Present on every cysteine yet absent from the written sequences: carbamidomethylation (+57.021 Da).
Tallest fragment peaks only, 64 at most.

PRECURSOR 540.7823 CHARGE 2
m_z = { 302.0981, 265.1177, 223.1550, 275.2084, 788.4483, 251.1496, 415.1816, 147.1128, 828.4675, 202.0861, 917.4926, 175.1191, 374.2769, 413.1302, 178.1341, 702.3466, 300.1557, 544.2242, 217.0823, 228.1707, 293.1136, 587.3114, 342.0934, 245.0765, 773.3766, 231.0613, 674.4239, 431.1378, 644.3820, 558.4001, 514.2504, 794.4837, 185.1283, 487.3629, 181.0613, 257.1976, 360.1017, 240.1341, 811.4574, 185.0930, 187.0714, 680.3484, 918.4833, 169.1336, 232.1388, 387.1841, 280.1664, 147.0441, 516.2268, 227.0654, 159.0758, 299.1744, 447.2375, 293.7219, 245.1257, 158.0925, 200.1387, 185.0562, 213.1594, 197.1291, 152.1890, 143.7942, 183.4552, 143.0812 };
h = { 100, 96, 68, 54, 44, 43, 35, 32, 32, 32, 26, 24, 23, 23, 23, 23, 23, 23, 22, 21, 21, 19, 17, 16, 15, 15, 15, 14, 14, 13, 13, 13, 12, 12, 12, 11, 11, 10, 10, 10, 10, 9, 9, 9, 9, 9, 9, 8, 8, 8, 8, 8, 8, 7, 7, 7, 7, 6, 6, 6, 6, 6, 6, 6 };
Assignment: YEDDALVKK
Reliability: almost certain
Modifications: none
Monoisotopic mass: 1079.5499 Da
Explained intensity: 43%
Bond coverage: 7 of 8
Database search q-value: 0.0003
Protein's organism: Madurella mycetomatis
Order taken from the database: none
Identified fragments: y1+ (147.1128) | y2-H2O+ (257.1976) | a2+ (265.1177) | y2+ (275.2084) | b2+ (293.1136) | int(DAL) (300.1557) | int(DDA) (302.0981) | int(EDD-H2O) (342.0934) | int(EDD) (360.1017) | y3+ (374.2769) | int(DDAL) (415.1816) | y4+ (487.3629) | y5+ (558.4001) | y7+ (788.4483) | y8+ (917.4926)

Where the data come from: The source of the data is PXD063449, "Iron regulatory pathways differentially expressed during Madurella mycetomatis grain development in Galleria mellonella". The specimen is from Madurella mycetomatis. Recorded for this sample: strain: MM55; material: mycelia; treatment: iron limitation; time: 7 days; medium: iron-deplete yeast nitrogen base with glucose and glutamine, pH 6.5; extract: SDS lysate, FASP tryptic digest. The digesting enzyme was trypsin. Recorded with HCD fragmentation (instrument: Q Exactive).